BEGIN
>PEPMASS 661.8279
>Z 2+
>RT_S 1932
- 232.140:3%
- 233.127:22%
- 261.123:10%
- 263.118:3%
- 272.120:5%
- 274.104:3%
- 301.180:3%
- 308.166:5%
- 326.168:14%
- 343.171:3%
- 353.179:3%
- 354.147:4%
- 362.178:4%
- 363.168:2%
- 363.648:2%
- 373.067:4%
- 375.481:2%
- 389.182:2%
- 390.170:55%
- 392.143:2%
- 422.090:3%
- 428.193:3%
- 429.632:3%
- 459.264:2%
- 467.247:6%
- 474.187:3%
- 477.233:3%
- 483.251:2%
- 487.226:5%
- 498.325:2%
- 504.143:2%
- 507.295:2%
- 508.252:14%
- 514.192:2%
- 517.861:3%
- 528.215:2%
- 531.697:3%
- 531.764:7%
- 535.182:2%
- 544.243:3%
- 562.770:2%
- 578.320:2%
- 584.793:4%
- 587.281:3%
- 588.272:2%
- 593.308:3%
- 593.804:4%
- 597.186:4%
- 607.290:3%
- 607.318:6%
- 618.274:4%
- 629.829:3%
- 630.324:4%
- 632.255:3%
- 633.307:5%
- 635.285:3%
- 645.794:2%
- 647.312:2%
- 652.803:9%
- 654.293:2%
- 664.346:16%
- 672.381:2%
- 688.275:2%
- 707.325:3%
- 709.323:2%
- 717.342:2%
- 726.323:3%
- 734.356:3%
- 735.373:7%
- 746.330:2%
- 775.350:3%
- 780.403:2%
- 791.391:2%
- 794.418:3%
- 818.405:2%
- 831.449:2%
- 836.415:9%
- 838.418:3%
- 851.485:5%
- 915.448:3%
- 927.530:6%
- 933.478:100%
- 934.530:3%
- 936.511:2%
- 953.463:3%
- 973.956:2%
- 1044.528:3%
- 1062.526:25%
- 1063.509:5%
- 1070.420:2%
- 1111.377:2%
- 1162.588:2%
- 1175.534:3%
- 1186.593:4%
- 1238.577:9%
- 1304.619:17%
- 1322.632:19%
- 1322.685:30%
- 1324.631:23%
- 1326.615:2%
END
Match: M[+15.9949]IEPTAGVFEGR - 99%
Modified residues: oxidation on M1
Formula: C57H91N15O19S
Calculated mass: 1321.6336 Da
Intensity explained: 53%
Backbone bonds with an ion: 8 of 11
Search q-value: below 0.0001
Protein match: Short-chain acyl-CoA hydrolase (CCNA_03342, A0A0H3CC32)
Organism: Caulobacter vibrioides
Peak assignments: {"232.140": "y2", "508.252": "y4", "607.318": "y5", "664.346": "y6", "735.373": "y7", "836.415": "y8", "933.478": "y9", "467.247": "y9 2+", "1062.526": "y10", "531.764": "y10 2+", "261.123": "b2", "390.170": "b3", "487.226": "b4", "588.272": "b5", "343.171": "y3-H2O", "647.312": "y6-NH3", "818.405": "y8-H2O", "1044.528": "y10-H2O", "326.168": "b3-CH4SO", "233.127": "a2", "362.178": "a3", "629.829": "prec-CH4SO 2+", "1322.632": "prec"}

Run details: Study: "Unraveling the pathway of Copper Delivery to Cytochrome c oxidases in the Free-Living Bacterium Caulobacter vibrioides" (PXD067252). The sample comes from Caulobacter vibrioides NA1000. Experimental condition: strain: NA1000; material: whole cells. The protease used was trypsin. Tandem mass spectra were obtained on timsTOF Pro.